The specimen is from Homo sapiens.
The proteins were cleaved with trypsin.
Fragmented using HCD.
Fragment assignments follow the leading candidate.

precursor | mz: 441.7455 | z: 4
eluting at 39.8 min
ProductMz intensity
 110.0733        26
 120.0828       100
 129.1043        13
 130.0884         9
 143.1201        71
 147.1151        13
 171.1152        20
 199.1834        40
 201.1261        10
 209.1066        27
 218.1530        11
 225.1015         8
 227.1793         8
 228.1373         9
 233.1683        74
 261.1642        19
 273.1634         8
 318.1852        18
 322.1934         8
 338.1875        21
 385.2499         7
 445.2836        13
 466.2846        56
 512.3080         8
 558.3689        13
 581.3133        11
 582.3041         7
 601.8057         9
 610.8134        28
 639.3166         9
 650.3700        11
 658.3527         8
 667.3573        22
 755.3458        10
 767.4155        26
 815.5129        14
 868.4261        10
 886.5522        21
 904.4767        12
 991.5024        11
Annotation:
| m/z | ion |
|---|---|
| 147.1151 | y1 |
| 466.2846 | y3 |
| 581.3133 | y4 |
| 767.4155 | y6 |
| 904.4767 | y7 |
| 991.5024 | y8 |
| 582.3041 | y10^2 |
| 610.8134 | y11^2 |
| 667.3573 | y12^2 |
| 171.1152 | b2 |
| 318.1852 | b3 |
| 129.1043 | y1-18 |
| 130.0884 | y1-17 |
| 601.8057 | y11-18^2 |
| 658.3527 | y12-18^2 |
| 143.1201 | a2 |
| 199.1834 | int IL-28 |
| 225.1015 | int SH |
| 227.1793 | int IL |
| 233.1683 | int LF-28 |
| 261.1642 | int LF |
| 385.2499 | int ILGT |
| 110.0733 | imm H |
| 120.0828 | imm F |
Peptide matches: {"GLFILGTASHSVDYRK": "confident, 99%"}
Modified residues: none
Chemical formula: C80H126N22O23
Calculated mass: 1762.9366 Da
Intensity explained: 75%
Protein match: FAD-dependent oxidoreductase domain-containing protein 2 (FOXRED2, Q8IWF2)
Order taken from the database: G1-L2, T7-A8, S11-V12, Y14-R15